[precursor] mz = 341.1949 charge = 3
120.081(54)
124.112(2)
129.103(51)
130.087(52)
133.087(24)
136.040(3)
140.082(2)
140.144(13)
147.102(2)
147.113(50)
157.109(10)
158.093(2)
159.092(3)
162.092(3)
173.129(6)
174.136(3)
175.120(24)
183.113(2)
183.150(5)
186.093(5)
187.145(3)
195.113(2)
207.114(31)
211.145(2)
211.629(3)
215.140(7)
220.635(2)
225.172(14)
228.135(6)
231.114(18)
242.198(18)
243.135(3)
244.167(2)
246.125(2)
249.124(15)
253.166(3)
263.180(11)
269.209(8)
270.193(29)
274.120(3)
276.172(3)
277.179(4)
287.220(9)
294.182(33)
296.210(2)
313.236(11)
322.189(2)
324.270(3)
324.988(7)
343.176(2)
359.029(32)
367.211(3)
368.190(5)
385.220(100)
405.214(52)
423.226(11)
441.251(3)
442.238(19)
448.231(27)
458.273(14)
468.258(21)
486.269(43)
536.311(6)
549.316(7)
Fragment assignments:
y1 +K	147.113
y2 +F	294.182
y3 +E	423.226
y4 +L	536.311
b2 +RL	270.193
b3 +D	385.220
b4 +T	486.269
y1-H2O	129.103
y1-NH3	130.087
y2-H2O	276.172
y3-H2O	405.214
b2-NH3	253.166
b3-H2O	367.211
b3-NH3	368.190
b4-H2O	468.258
a2	242.198
a4	458.273
internal TL-CO	187.145
internal TL	215.140
internal LE	243.135
immonium F	120.081
Best candidate: RLDTLEFK - almost certain
Modified residues: none; Molecular formula: C46H76N12O14; Error: +2.4 ppm; Intensity explained: 61%; Bonds covered: 6 of 7; Protein: Lysine-specific demethylase RSBN1L (RSBN1L, Q6PCB5); Position in protein: 339-346; Protein's organism: Homo sapiens; Neutral mass: 1020.563 Da; Order not shown by the fragments: R1-L2

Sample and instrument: Sample organism: Homo sapiens. Conditions of this sample: strain: HEK293T; material: cells; genotype: Flag-YAP with HA-TAK1 overexpression; extract: anti-Flag immunoprecipitate (YAP). Proteins were digested with trypsin. Instrument: LTQ Orbitrap Elite, HCD.